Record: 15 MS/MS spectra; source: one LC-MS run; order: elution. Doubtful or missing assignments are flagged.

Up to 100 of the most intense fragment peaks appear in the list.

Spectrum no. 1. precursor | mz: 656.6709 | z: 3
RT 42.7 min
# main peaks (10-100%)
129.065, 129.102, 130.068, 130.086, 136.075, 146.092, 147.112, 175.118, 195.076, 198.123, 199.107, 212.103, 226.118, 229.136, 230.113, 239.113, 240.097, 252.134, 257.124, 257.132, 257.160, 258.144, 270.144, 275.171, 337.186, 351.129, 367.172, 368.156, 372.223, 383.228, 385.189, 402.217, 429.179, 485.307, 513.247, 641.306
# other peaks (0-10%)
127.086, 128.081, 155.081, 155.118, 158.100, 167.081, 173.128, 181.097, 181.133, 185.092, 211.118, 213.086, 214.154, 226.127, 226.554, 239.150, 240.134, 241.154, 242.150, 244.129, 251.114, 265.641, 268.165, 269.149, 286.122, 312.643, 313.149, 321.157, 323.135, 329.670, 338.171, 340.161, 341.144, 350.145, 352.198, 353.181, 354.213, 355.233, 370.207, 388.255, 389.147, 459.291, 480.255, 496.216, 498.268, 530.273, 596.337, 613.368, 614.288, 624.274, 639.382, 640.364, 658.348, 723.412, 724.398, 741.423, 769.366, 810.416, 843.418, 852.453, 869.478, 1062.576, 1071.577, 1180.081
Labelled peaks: 147.112 (y1+ +K), 275.171 (y2+ +Q), 372.223 (y3+ +P), 485.307 (y4+ +L), 613.368 (y5+ +Q), 741.423 (y6+ +Q), 869.478 (y7+ +Q), 1071.577 (y9+ +TT), 257.132 (b2+ +[Delta:H(2)C(2)]-VM), 385.189 (b3+ +Q), 513.247 (b4+ +Q), 641.306 (b5+ +Q), 769.366 (b6+ +Q), 129.102 (y1-H2O+), 130.086 (y1-NH3+), 257.160 (y2-H2O+), 258.144 (y2-NH3+), 354.213 (y3-H2O+), 596.337 (y5-NH3+), 724.398 (y6-NH3+), 852.453 (y7-NH3+), 496.216 (b4-NH3+), 624.274 (b5-NH3+), 229.136 (a2+), 370.207 (int. QQL), 498.268 (int. QQQL)
Candidate peptides:
- [Delta:H(2)C(2)]-VMQQQQQTTQQQLPQK (90%)
Modified residues: an acetaldehyde adduct on the N-terminus
Taxon: Homo sapiens

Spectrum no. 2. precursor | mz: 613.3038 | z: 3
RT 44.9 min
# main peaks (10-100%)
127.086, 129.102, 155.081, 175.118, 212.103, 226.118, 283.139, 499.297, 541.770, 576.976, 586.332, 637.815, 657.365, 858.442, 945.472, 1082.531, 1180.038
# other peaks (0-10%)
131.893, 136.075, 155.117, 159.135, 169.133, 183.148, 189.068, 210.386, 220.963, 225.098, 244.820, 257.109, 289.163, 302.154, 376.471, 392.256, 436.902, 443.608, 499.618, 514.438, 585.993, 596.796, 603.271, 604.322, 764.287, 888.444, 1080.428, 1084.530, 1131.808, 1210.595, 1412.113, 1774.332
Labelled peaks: 175.118 (y1+ +R), 289.163 (y2+ +N), 499.297 (y4+ +PI), 586.332 (y5+ +S), 657.365 (y6+ +A), 858.442 (y8+ +SN), 945.472 (y9+ +S), 1082.531 (y10+ +H), 541.770 (y10++), 1210.595 (y11+ +Q), 155.081 (b2+ +[Delta:H(2)C(2)]-AG), 226.118 (b3+ +A), 283.139 (b4+ +G), 596.796 (y11-H2O++), 127.086 (a2+), 189.068 (int. GM), 225.098 (int. HS), 302.154 (int. GMI)
Candidate peptides:
- [Delta:H(2)C(2)]-AGAGMITQHSSNASPINR (90%)
Modified residues: an acetaldehyde adduct on the N-terminus
Taxon: Homo sapiens

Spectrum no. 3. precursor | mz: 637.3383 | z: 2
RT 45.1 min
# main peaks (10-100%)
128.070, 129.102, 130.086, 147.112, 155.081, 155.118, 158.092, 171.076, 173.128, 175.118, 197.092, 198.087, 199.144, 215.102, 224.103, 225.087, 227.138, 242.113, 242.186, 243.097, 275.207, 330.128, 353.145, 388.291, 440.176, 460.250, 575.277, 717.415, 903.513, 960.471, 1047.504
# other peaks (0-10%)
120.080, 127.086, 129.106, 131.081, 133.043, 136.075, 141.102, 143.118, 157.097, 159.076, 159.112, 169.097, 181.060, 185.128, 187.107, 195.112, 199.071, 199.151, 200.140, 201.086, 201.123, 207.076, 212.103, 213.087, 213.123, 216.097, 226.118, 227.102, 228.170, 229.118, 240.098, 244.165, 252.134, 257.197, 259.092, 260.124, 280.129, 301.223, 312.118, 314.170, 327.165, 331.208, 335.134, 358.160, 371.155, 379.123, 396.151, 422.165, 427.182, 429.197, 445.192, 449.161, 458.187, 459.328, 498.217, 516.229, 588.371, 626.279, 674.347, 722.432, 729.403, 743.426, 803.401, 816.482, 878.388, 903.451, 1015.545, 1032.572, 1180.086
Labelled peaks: 147.112 (y1+ +K), 275.207 (y2+ +K), 388.291 (y3+ +L), 459.328 (y4+ +A), 588.371 (y5+ +E), 717.415 (y6+ +E), 816.482 (y7+ +V), 903.513 (y8+ +S), 243.097 (b2+ +[Delta:H(2)C(2)]-ES), 371.155 (b3+ +Q), 458.187 (b4+ +S), 129.102 (y1-H2O+), 130.086 (y1-NH3+), 257.197 (y2-H2O+), 225.087 (b2-H2O+), 353.145 (b3-H2O+), 440.176 (b4-H2O+), 128.070 (a1+), 215.102 (a2+), 312.118 (int. EEA-H2O), 314.170 (int. EAL), 330.128 (int. EEA), 358.160 (int. VEE), 429.197 (int. VEEA), 445.192 (int. SVEE)
Candidate peptides:
- [Delta:H(2)C(2)]-ESQSVEEALKK (85%)
- something else (15%)
Modified residues: an acetaldehyde adduct on the N-terminus
Taxon: Homo sapiens

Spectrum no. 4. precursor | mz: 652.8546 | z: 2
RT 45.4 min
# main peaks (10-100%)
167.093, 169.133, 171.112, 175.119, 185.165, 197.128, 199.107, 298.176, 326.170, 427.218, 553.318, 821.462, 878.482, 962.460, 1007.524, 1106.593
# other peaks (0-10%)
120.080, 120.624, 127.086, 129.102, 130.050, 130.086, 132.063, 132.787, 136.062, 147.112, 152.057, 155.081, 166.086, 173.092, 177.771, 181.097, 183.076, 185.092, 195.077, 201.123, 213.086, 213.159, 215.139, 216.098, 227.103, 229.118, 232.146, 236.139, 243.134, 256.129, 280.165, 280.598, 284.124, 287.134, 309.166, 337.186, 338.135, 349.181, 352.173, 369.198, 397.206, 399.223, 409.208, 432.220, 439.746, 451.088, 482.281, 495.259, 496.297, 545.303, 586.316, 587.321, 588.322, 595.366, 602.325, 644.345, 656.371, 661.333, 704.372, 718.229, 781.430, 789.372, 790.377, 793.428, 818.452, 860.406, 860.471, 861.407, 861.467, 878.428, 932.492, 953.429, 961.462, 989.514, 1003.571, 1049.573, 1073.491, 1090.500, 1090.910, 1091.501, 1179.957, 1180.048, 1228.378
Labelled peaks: 175.119 (y1+ +R), 369.198 (y2+ +H[Carbamidomethyl]), 482.281 (y3+ +I), 553.318 (y4+ +A), 781.430 (y6+ +EV), 878.482 (y7+ +P), 439.746 (y7++), 1007.524 (y8+ +E), 1106.593 (y9+ +V), 602.325 (y10++ +P), 199.107 (b2+ +TP), 298.176 (b3+ +V), 427.218 (b4+ +E), 352.173 (y2-NH3+), 860.471 (y7-H2O+), 989.514 (y8-H2O+), 495.259 (y8-H2O++), 181.097 (b2-H2O+), 280.165 (b3-H2O+), 409.208 (b4-H2O+), 171.112 (a2+), 399.223 (a4+), 169.133 (int. PV-CO), 197.128 (int. PV), 201.123 (int. VE-CO), 227.103 (int. EP), 229.118 (int. VE), 326.170 (int. PVE), 397.206 (int. PEVA), 704.372 (int. PEVAIH[Carbamidomethyl])
Candidate peptides:
- TPVEPEVAIH[Carbamidomethyl]R (75%)
- something else (25%)

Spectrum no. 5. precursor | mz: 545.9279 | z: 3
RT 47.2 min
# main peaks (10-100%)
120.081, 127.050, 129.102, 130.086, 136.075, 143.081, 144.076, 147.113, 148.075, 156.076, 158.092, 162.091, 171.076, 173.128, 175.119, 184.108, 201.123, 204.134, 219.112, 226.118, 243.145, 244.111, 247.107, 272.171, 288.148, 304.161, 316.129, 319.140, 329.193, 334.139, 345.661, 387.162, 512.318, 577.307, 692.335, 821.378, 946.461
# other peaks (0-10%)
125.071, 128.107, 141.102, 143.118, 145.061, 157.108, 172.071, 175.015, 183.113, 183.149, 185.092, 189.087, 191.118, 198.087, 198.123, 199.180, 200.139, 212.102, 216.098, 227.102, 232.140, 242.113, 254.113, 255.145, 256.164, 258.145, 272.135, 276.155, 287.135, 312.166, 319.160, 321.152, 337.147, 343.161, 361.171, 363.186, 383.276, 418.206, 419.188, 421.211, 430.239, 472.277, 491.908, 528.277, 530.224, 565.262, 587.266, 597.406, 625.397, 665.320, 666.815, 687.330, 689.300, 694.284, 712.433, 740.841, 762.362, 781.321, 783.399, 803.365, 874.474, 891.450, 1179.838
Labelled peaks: 175.119 (y1+ +R), 304.161 (y2+ +E), 419.188 (y3+ +D), 288.148 (y4++ +R), 345.661 (y5++ +D), 247.107 (b2+ +[Delta:H(2)C(2)]-YG), 334.139 (b3+ +S), 946.461 (b8+), 666.815 (b11++ +DRD), 157.108 (y1-H2O+), 158.092 (y1-NH3+), 287.135 (y2-NH3+), 337.147 (y5-NH3++), 530.224 (y8-NH3++), 316.129 (b3-H2O+), 162.091 (a1+), 219.112 (a2+), 258.145 (int. GSI), 387.162 (int. DRD), 136.075 (Imm-Y)
Candidate peptides:
- [Delta:H(2)C(2)]-YGSIIDRDDRDER (90%)
Modified residues: an acetaldehyde adduct on the N-terminus
Taxon: Homo sapiens

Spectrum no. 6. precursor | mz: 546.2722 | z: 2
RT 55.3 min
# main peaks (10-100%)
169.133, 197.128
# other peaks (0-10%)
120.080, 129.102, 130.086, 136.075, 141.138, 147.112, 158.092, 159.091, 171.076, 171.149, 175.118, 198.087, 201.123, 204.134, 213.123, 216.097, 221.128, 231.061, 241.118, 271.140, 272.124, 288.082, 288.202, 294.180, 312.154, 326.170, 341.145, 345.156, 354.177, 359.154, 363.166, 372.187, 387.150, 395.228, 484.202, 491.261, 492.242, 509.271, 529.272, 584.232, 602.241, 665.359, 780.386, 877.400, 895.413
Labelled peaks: 147.112 (y1+ +K), 294.180 (y2+ +F), 395.228 (y3+ +T), 509.271 (y4+ +N), 665.359 (y6+ +GV), 780.386 (y7+ +D), 895.413 (y8+ +D), 197.128 (b2+ +[Delta:H(2)C(2)]-AV), 312.154 (b3+ +D), 484.202 (b5+ +DG), 129.102 (y1-H2O+), 130.086 (y1-NH3+), 491.261 (y4-H2O+), 492.242 (y4-NH3+), 877.400 (y8-H2O+), 169.133 (a2+), 198.087 (int. NT-H2O), 216.097 (int. NT), 231.061 (int. DD), 271.140 (int. GVN), 272.124 (int. DGV), 288.082 (int. DDG), 345.156 (int. NTF-H2O), 363.166 (int. NTF), 372.187 (int. GVNT), 387.150 (int. VDDG), 120.080 (Imm-F)
Candidate peptides:
- [Delta:H(2)C(2)]-AVDDGVNTFK (85%)
- something else (15%)
Modified residues: an acetaldehyde adduct on the N-terminus
Taxon: Homo sapiens

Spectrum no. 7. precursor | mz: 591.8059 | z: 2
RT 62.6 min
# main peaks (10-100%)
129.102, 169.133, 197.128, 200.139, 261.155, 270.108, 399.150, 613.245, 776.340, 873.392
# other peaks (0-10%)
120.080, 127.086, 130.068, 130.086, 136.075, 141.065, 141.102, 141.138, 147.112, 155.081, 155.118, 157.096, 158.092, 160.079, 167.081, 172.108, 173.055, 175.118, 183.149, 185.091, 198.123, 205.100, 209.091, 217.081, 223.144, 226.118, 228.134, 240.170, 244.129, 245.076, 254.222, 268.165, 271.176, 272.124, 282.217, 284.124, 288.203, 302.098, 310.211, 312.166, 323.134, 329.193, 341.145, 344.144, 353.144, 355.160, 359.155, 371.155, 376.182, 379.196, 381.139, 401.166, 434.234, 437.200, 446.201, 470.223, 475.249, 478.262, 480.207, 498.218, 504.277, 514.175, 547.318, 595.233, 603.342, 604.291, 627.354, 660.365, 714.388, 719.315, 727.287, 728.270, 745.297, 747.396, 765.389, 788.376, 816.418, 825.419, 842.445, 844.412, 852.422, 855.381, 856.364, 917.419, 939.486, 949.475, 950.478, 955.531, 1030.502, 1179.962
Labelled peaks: 147.112 (y1+ +K), 261.155 (y2+ +N), 376.182 (y3+ +D), 475.249 (y4+ +V), 604.291 (y5+ +E), 719.315 (y6+ +D), 776.340 (y7+ +G), 873.392 (y8+ +P), 437.200 (y8++), 197.128 (b2+ +[Delta:H(2)C(2)]-LG), 310.211 (b3+ +L), 129.102 (y1-H2O+), 130.086 (y1-NH3+), 244.129 (y2-NH3+), 359.155 (y3-NH3+), 855.381 (y8-H2O+), 856.364 (y8-NH3+), 169.133 (a2+), 282.217 (a3+), 127.086 (int. PG-CO), 155.081 (int. PG), 173.055 (int. GD), 217.081 (int. DE-CO), 245.076 (int. DE), 268.165 (int. GLP), 270.108 (int. PGD), 302.098 (int. GDE), 344.144 (int. DEV), 399.150 (int. PGDE), 401.166 (int. GDEV), 498.218 (int. PGDEV), 613.245 (int. PGDEVD)
Candidate peptides:
- [Delta:H(2)C(2)]-LGLPGDEVDNK (85%)
- something else (15%)
Modified residues: an acetaldehyde adduct on the N-terminus
Taxon: Homo sapiens

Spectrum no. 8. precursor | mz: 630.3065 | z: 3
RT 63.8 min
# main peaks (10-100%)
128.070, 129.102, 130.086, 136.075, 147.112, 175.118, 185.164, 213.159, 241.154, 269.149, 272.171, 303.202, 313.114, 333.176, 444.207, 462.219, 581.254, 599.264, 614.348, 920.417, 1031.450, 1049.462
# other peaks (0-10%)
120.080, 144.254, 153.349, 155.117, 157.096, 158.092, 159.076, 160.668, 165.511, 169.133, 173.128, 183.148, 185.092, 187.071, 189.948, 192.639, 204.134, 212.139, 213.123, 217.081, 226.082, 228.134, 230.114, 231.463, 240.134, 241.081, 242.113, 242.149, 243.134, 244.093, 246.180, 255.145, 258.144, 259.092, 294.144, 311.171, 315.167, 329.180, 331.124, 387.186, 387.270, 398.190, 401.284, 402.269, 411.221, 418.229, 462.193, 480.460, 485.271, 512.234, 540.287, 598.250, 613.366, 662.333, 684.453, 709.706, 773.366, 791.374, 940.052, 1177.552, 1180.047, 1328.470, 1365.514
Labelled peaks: 147.112 (y1+ +K), 333.176 (y3+ +GE), 462.219 (y4+ +E), 662.333 (y6+ +SI), 791.374 (y7+ +E), 920.417 (y8+ +E), 1049.462 (y9+ +E), 1177.552 (y10+ +K), 269.149 (b2+ +[Delta:H(2)C(2)]-IE), 398.190 (b3+ +E), 512.234 (b4+ +N), 599.264 (b5+ +S), 129.102 (y1-H2O+), 130.086 (y1-NH3+), 258.144 (y2-H2O+), 315.167 (y3-H2O+), 444.207 (y4-H2O+), 773.366 (y7-H2O+), 387.186 (y7-H2O++), 1031.450 (y9-H2O+), 581.254 (b5-H2O+), 241.154 (a2+), 313.114 (int. ENS-H2O), 331.124 (int. ENS)
Candidate peptides:
- [Delta:H(2)C(2)]-IEENSLKEEESIEGEK (90%)
Modified residues: an acetaldehyde adduct on the N-terminus
Taxon: Homo sapiens

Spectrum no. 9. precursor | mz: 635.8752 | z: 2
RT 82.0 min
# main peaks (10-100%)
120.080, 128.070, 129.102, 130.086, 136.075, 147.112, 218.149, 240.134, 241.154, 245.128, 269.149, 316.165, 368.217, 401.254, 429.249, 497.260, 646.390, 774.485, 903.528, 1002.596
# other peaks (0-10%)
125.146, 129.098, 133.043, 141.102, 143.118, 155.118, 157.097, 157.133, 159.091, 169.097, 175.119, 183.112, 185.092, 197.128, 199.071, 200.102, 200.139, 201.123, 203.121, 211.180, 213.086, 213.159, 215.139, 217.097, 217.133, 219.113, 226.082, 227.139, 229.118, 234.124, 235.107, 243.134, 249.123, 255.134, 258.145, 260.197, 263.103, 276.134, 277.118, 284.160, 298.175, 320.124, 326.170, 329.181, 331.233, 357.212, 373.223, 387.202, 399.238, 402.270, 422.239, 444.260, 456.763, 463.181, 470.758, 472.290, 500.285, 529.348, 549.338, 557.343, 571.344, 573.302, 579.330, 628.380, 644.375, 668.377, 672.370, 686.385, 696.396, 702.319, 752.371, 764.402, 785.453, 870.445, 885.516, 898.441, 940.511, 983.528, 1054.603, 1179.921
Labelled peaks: 147.112 (y1+ +K), 218.149 (y2+ +A), 331.233 (y3+ +I), 402.270 (y4+ +A), 549.338 (y5+ +F), 646.390 (y6+ +P), 774.485 (y7+ +K), 903.528 (y8+ +E), 1002.596 (y9+ +V), 269.149 (b2+ +[Delta:H(2)C(2)]-IE), 368.217 (b3+ +V), 497.260 (b4+ +E), 940.511 (b8+), 470.758 (b8++), 129.102 (y1-H2O+), 130.086 (y1-NH3+), 200.139 (y2-H2O+), 201.123 (y2-NH3+), 885.516 (y8-H2O+), 241.154 (a2+), 217.133 (int. PF-CO), 219.113 (int. FA), 229.118 (int. EV), 240.134 (int. EK-H2O), 245.128 (int. PF), 258.145 (int. EK), 316.165 (int. PFA), 357.212 (int. VEK), 373.223 (int. KPF), 429.249 (int. PFAI), 444.260 (int. KPFA), 500.285 (int. PFAIA), 120.080 (Imm-F)
Candidate peptides:
- [Delta:H(2)C(2)]-IEVEKPFAIAK (90%)
Modified residues: an acetaldehyde adduct on the N-terminus
Taxon: Homo sapiens

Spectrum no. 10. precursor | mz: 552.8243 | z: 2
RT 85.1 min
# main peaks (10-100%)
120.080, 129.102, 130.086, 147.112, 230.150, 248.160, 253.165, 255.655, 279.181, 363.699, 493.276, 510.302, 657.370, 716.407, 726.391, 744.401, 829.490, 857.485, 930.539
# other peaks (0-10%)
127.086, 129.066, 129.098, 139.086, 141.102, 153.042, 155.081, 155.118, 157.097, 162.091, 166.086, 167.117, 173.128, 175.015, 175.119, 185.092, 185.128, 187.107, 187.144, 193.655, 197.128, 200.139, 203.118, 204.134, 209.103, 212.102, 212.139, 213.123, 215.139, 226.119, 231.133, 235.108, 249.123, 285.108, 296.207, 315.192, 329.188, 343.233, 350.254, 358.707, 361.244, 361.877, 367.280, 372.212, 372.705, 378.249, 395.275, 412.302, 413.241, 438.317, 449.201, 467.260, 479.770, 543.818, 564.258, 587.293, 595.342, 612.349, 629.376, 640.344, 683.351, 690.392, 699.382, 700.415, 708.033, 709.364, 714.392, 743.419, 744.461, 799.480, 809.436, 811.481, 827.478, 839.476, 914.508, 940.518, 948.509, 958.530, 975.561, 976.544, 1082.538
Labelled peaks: 147.112 (y1+ +K), 248.160 (y2+ +T), 361.244 (y3+ +I), 595.342 (y5+ +FS), 809.436 (y7+ +VD), 296.207 (b2+ +[Delta:H(2)C(2)]-IR), 395.275 (b3+ +V), 510.302 (b4+ +D), 255.655 (b4++), 657.370 (b5+ +F), 329.188 (b5++), 744.401 (b6+ +S), 372.705 (b6++), 857.485 (b7+ +I), 958.530 (b8+ +T), 479.770 (b8++), 129.102 (y1-H2O+), 130.086 (y1-NH3+), 230.150 (y2-H2O+), 231.133 (y2-NH3+), 343.233 (y3-H2O+), 948.509 (y8-NH3+), 279.181 (b2-NH3+), 378.249 (b3-NH3+), 493.276 (b4-NH3+), 640.344 (b5-NH3+), 726.391 (b6-H2O+), 363.699 (b6-H2O++), 839.476 (b7-H2O+), 940.518 (b8-H2O+), 367.280 (a3+), 629.376 (a5+), 716.407 (a6+), 829.490 (a7+), 930.539 (a8+), 543.818 (precursor-H2O++), 187.144 (int. IT-CO), 197.128 (int. IT-H2O), 215.139 (int. IT), 235.108 (int. FS), 449.201 (int. VDFS), 120.080 (Imm-F)
Candidate peptides:
- [Delta:H(2)C(2)]-IRVDFSITK (90%)
Modified residues: an acetaldehyde adduct on the N-terminus
Taxon: Homo sapiens

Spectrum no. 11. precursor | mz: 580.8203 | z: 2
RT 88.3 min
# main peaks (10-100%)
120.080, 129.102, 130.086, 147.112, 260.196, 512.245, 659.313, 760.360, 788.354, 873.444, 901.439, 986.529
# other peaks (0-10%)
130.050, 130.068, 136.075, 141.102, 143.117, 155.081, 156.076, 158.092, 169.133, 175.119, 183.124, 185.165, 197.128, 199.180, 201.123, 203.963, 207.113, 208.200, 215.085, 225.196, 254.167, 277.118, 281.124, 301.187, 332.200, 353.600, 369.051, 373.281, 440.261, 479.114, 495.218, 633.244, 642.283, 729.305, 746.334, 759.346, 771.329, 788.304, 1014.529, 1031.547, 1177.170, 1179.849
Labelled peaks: 147.112 (y1+ +K), 260.196 (y2+ +I), 373.281 (y3+ +L), 183.124 (b1+ +[Delta:H(2)C(2)]-R), 512.245 (b4+ +DVD), 659.313 (b5+ +F), 788.354 (b6+ +E), 901.439 (b7+ +L), 1014.529 (b8+ +I), 129.102 (y1-H2O+), 130.086 (y1-NH3+), 281.124 (b2-NH3+), 495.218 (b4-NH3+), 642.283 (b5-NH3+), 771.329 (b6-NH3+), 760.360 (a6+), 873.444 (a7+), 986.529 (a8+), 277.118 (int. FE), 120.080 (Imm-F)
Candidate peptides:
- [Delta:H(2)C(2)]-RDVDFELIK (85%)
- something else (15%)
Modified residues: an acetaldehyde adduct on the N-terminus
Taxon: Homo sapiens

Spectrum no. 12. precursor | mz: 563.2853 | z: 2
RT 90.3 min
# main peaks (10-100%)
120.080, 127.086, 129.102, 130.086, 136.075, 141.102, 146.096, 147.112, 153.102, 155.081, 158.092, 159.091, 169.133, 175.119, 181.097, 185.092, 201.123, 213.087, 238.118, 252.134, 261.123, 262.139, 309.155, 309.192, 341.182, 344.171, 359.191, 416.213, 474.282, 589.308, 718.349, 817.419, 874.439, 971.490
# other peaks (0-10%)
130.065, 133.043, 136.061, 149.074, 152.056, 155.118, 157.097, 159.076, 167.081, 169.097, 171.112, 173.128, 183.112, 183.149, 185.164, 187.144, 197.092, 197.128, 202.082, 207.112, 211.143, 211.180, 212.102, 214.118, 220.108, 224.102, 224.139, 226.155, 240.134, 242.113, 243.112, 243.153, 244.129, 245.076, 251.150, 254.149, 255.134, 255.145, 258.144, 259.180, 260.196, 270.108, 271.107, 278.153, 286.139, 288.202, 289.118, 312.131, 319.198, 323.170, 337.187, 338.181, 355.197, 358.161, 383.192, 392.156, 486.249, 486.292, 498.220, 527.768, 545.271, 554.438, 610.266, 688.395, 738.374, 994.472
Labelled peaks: 175.119 (y1+ +R), 474.282 (y3+ +LW), 589.308 (y4+ +D), 718.349 (y5+ +E), 817.419 (y6+ +V), 874.439 (y7+ +G), 971.490 (y8+ +P), 486.249 (y8++), 155.081 (b2+ +[Delta:H(2)C(2)]-AG), 252.134 (b3+ +P), 309.155 (b4+ +G), 158.092 (y1-NH3+), 344.171 (y2-NH3+), 127.086 (a2+), 224.139 (a3+), 212.102 (int. GPG), 254.149 (int. PGV), 286.139 (int. GVE), 358.161 (int. EDL), 383.192 (int. PGVE), 498.220 (int. PGVED), 159.091 (Imm-W)
Candidate peptides:
- [Delta:H(2)C(2)]-AGPGVEDLWR (85%)
- something else (15%)
Modified residues: an acetaldehyde adduct on the N-terminus
Taxon: Homo sapiens

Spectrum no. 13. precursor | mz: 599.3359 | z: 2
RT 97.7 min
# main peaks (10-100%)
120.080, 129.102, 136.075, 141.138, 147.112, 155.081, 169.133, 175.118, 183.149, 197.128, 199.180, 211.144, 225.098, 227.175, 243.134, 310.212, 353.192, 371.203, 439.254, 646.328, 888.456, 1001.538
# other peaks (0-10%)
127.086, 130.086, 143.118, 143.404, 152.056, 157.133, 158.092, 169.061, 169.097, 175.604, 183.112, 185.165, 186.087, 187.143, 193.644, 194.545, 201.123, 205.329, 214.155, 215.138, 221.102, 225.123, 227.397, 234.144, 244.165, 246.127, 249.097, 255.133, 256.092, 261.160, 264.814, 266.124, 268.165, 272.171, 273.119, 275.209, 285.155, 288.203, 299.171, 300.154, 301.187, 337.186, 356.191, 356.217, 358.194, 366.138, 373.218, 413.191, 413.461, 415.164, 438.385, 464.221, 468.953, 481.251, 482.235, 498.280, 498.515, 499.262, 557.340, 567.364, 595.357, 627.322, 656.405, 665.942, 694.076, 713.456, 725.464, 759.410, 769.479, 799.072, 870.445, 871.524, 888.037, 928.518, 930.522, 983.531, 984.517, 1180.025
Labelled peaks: 147.112 (y1+ +K), 234.144 (y2+ +S), 371.203 (y3+ +H), 499.262 (y4+ +Q), 646.328 (y5+ +F), 759.410 (y6+ +I), 888.456 (y7+ +E), 1001.538 (y8+ +L), 197.128 (b2+ +[Delta:H(2)C(2)]-VA), 310.212 (b3+ +L), 439.254 (b4+ +E), 129.102 (y1-H2O+), 130.086 (y1-NH3+), 353.192 (y3-H2O+), 481.251 (y4-H2O+), 482.235 (y4-NH3+), 870.445 (y7-H2O+), 983.531 (y8-H2O+), 984.517 (y8-NH3+), 169.133 (a2+), 215.138 (int. LE-CO), 225.098 (int. HS), 225.123 (int. LE-H2O), 243.134 (int. LE), 261.160 (int. IF), 266.124 (int. QH), 356.217 (int. LEI), 413.191 (int. FQH), 120.080 (Imm-F)
Candidate peptides:
- [Delta:H(2)C(2)]-VALEIFQHSK (85%)
- something else (15%)
Modified residues: an acetaldehyde adduct on the N-terminus
Taxon: Homo sapiens

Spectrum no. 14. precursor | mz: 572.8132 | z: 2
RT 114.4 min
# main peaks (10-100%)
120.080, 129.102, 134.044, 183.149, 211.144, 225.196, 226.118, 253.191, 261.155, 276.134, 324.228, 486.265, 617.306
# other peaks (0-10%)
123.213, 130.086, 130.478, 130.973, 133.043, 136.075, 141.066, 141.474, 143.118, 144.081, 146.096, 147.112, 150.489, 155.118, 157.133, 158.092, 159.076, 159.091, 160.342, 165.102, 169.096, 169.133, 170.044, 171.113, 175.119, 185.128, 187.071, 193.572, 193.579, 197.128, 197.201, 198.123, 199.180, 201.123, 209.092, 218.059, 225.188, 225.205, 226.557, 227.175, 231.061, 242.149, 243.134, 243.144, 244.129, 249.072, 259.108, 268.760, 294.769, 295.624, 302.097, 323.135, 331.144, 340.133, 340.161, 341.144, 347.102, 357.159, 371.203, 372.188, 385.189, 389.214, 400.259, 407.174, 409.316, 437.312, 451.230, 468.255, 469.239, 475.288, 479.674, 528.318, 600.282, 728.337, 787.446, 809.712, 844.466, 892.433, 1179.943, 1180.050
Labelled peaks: 147.112 (y1+ +K), 261.155 (y2+ +N), 389.214 (y3+ +Q), 486.265 (y4+ +P), 617.306 (y5+ +M), 892.433 (y7+ +FQ), 253.191 (b2+ +[Delta:H(2)C(2)]-LI), 400.259 (b3+ +F), 528.318 (b4+ +Q), 129.102 (y1-H2O+), 130.086 (y1-NH3+), 243.144 (y2-H2O+), 244.129 (y2-NH3+), 371.203 (y3-H2O+), 372.188 (y3-NH3+), 468.255 (y4-H2O+), 469.239 (y4-NH3+), 600.282 (y5-NH3+), 728.337 (y6-NH3+), 225.196 (a2+), 198.123 (int. PQ-CO), 226.118 (int. PQ), 276.134 (int. FQ), 340.161 (int. PQN), 357.159 (int. QMP), 407.174 (int. FQM), 120.080 (Imm-F)
Candidate peptides:
- [Delta:H(2)C(2)]-LIFQMPQNK (90%)
Modified residues: an acetaldehyde adduct on the N-terminus

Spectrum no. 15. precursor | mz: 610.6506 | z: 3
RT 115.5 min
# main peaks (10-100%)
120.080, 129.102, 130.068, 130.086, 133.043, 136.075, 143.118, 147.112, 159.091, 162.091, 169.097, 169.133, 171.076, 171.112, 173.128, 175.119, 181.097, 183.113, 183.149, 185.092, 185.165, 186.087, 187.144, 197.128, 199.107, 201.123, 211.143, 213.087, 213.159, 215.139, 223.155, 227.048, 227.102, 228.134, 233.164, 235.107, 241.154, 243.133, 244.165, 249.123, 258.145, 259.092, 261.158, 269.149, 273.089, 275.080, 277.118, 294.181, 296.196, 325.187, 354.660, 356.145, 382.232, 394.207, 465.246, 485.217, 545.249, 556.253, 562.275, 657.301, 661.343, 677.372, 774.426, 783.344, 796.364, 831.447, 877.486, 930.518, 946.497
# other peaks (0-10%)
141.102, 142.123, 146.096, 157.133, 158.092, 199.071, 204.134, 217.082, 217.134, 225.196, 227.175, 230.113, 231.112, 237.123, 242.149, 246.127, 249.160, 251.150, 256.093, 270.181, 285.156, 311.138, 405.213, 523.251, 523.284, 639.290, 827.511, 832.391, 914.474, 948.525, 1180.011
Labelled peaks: 175.119 (y1+ +R), 562.275 (y4+ +NC[Carbamidomethyl]L), 661.343 (y5+ +V), 774.426 (y6+ +L), 831.447 (y7+ +G), 930.518 (y8+ +V), 211.143 (b2+ +[Delta:H(2)C(2)]-AI), 325.187 (b3+ +N), 485.217 (b4+ +C[Carbamidomethyl]), 556.253 (b5+ +A), 657.301 (b6+ +T), 158.092 (y1-NH3+), 545.249 (y4-NH3+), 639.290 (b6-H2O+), 783.344 (b8-H2O+), 183.149 (a2+), 270.181 (int. VGL), 133.043 (Imm-C(cam))
Candidate peptides:
- [Delta:H(2)C(2)]-AINC[Carbamidomethyl]ATSGVVGLVNC[Carbamidomethyl]LR (90%)
Modified residues: an acetaldehyde adduct on the N-terminus, carbamidomethylation on C4 and carbamidomethylation on C15
Taxon: Homo sapiens

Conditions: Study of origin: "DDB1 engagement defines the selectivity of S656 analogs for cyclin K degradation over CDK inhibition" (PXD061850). Sample origin: Homo sapiens. The study characterises S656, a molecular glue degrader that drives CRL4-dependent degradation of cyclin K, found in a phenotypic screen of primary acute myeloid leukemia specimens. Whole-proteome mass spectrometry compared OCI-AML5 cells treated for 5 hours with 8 µM S656 or DMSO vehicle in biological triplicate. Protein cleavage by trypsin. The spectra come from Q Exactive HF, and fragmentation was by HCD.